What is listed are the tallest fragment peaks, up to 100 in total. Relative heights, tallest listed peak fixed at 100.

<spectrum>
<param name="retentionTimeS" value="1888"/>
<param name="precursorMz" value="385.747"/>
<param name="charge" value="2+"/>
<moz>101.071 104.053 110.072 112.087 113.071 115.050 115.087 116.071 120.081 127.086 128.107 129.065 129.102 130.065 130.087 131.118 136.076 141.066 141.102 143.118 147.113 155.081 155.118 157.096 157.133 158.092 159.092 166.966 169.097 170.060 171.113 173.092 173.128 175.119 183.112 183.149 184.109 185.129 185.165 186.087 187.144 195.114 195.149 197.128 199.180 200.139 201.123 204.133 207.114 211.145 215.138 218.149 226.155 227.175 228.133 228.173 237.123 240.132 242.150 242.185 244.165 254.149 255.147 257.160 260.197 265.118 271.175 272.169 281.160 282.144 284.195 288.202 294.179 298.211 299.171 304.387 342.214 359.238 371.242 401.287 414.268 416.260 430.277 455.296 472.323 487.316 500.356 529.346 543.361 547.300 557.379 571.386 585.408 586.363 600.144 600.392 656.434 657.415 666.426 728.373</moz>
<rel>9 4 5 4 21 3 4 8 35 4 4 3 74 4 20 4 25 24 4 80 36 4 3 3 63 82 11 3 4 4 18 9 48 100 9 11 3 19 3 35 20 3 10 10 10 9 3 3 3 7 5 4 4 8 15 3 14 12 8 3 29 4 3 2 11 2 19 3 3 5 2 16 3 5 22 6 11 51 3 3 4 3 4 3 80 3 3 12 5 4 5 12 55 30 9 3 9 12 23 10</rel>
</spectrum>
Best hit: (carb)-AALALLR
Conf.: 0.70
Other contenders: QLGLALR (0.15)
Assigned peaks under the best match:
112.087: immonium R-NH3
115.050: b1
158.092: a2
175.119: y1
186.087: b2
271.175: a3
281.160: b3-H2O
288.202: y2
298.211: LAL internal
299.171: b3
401.287: y3
455.296: y4-NH3
472.323: y4
585.408: y5

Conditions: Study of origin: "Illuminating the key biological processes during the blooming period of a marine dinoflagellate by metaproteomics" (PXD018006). Taxon: Prorocentrum donghaiense. The sample: material: cells (field phytoplankton); setting: coastal sea, dinoflagellate bloom area; extract: tryptic peptides, high-pH reversed-phase fraction. Digest: trypsin. Acquisition details: instrument Q Exactive HF, fragmentation HCD.